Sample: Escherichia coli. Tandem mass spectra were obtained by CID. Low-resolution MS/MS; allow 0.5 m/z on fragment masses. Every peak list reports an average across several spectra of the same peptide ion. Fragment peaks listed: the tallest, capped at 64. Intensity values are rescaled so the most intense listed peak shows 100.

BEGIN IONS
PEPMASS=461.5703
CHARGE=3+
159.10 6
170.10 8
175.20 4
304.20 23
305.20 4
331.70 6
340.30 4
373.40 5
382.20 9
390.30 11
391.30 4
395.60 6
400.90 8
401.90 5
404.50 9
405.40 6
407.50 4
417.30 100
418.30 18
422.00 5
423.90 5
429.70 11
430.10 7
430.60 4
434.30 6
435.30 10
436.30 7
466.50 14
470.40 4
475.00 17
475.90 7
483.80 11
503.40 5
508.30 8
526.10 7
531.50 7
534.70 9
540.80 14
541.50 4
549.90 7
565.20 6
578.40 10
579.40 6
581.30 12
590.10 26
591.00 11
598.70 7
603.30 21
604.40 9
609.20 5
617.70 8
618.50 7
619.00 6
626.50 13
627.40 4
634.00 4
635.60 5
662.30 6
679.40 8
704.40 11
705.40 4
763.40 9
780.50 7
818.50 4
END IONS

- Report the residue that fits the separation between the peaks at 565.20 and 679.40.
  Gap of 114.20 observed, consistent with residue mass 114.04 for asparagine (N).

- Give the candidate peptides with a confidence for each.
  WQHINTWLER (99%)

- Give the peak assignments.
  y1 175.20, y2 304.20, b5++ 340.30, y6-H2O++ 400.90, y3 417.30, y3 iso1 418.30, b3-H2O 434.30, b3-NH3 435.30, y7++ 466.50, b7-H2O++ 475.00, b7++ 483.80, y8++ 534.70, b4 565.20, y4 603.30, y4 iso1 604.40, b5 679.40, y5 704.40, y5 iso1 705.40, b6 780.50, y6 818.50

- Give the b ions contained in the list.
  b4, b5, b6 and b7.

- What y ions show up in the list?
  y1, y2, y3, y4, y5, y6, y7 and y8.